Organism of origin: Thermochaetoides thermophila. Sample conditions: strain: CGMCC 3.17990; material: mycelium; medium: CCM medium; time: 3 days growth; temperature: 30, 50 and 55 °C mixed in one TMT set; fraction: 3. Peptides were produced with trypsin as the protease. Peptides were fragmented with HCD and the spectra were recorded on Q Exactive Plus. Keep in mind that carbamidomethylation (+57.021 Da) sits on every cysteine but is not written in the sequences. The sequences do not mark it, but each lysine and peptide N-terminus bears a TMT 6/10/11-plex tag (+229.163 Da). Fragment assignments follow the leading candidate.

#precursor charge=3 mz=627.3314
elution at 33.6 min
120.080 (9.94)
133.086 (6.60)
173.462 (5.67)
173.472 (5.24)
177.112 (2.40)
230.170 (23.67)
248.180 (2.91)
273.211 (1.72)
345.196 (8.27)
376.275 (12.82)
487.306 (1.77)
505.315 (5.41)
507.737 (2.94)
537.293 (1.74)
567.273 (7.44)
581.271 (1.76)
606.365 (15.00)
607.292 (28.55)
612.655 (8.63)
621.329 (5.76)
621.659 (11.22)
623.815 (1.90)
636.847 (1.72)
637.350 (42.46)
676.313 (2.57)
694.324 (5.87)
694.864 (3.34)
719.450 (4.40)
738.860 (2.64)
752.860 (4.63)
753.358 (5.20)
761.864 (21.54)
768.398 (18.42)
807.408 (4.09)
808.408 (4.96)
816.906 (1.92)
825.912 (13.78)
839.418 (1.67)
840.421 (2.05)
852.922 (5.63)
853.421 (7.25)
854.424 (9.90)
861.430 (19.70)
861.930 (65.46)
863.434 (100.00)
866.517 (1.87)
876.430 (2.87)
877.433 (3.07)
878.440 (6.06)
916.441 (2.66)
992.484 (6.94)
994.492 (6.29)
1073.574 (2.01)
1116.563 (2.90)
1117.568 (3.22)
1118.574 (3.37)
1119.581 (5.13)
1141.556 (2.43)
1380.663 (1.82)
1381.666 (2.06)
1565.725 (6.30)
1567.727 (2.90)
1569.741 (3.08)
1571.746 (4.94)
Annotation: no assignments
Top hit: no confident match